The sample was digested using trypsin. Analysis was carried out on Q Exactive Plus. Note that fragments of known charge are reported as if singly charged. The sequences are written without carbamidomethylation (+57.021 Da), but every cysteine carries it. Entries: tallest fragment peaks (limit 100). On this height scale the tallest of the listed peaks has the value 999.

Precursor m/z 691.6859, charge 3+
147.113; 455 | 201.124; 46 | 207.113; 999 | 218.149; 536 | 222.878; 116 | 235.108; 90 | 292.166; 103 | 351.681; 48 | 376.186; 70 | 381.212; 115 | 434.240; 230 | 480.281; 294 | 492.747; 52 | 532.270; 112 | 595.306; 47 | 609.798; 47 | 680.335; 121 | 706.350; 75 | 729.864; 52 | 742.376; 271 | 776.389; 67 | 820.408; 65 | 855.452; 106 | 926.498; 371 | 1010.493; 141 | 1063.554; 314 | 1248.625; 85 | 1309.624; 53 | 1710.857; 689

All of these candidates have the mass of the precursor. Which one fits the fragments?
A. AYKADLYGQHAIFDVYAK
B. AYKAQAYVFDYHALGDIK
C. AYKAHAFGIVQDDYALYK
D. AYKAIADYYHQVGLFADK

Choice A (AYKADLYGQHAIFDVYAK). Looking at matched b and y ions, we get 17 for A, 5 for B, 5 for C and 5 for D.

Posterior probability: 99%
Assigned peaks: 147.113 y1 +K; 218.149 y2 +A; 381.212 y3 +Y; 480.281 y4 +V; 595.306 y5 +D; 742.376 y6 +F; 855.452 y7 +I; 926.498 y8 +A; 1063.554 y9 +H; 1248.625 y11 +GQ; 706.350 y12²⁺ +Y; 820.408 y14²⁺ +DL; 1710.857 y15 +A; 235.108 b2 +AY; 434.240 b4 +KA; 1010.493 b9; 609.798 b11²⁺ +HA; 201.124 y2-NH3; 207.113 a2; 292.166 int YK; 376.186 int IFD